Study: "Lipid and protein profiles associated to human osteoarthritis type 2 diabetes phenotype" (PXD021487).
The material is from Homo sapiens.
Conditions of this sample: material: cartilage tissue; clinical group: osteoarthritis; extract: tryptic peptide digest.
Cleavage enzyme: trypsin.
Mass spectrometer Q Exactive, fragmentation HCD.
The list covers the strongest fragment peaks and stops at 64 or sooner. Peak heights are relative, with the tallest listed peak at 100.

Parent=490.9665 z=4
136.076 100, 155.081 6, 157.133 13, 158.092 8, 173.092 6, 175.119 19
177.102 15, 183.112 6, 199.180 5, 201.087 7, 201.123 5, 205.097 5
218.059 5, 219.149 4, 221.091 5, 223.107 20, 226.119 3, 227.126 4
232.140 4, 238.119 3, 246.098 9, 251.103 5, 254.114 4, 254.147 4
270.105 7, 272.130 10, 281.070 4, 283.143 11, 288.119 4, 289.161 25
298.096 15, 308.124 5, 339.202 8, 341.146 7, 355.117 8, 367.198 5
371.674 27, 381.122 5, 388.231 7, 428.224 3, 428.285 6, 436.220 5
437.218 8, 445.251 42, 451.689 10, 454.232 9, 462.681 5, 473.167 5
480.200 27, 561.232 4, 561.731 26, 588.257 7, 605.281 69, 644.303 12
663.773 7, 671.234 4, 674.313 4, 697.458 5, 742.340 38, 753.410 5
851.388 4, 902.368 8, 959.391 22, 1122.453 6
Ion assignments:
mz,ion
136.076,Imm-Y
158.092,y(1)-NH3
173.092,a(2)
175.119,y(1)
177.102,GF-CO internal
183.112,LS-H2O internal
201.087,b(2)
201.123,LS internal
205.097,GF internal
218.059,GC(+57.02) internal
221.091,YG internal
223.107,SY-CO internal
232.140,y(2)
251.103,SY internal
254.114,b(3)-H2O
289.161,y(3)
298.096,C(+57.02)H internal
308.124,SYG internal
355.117,GC(+57.02)H internal
367.198,b(4)-H2O
371.674,y(7)^2
381.122,YGC(+57.02) internal
388.231,y(4)
428.224,y(5)-NH3
445.251,y(5)
451.689,y(8)^2
454.232,b(5)-H2O
480.200,y(9)^2
561.731,y(10)^2
588.257,y(6)-NH3
605.281,y(6)
663.773,y(12)^2
674.313,b(7)-H2O
742.340,y(7)
902.368,y(8)
959.391,y(9)
1122.453,y(10)
Possible peptides:
1) EAALSYGFYGC(+57.02)HC(+57.02)GVGGR	almost certain
Mods: carbamidomethylation on C11 and carbamidomethylation on C13
Elemental formula: C84H121N25O26S2
Calculated monoisotopic mass: 1959.8356 Da
Precursor error: +0.7 ppm
Explained intensity: 78%
Bonds covered: 12 of 17
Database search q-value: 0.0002
From protein: Phospholipase A2, membrane associated (PLA2G2A, P14555)
Position in protein: 36-53
Species: Homo sapiens
Residues whose order the peaks leave open: E1-A2, A3-Y6, G7-F8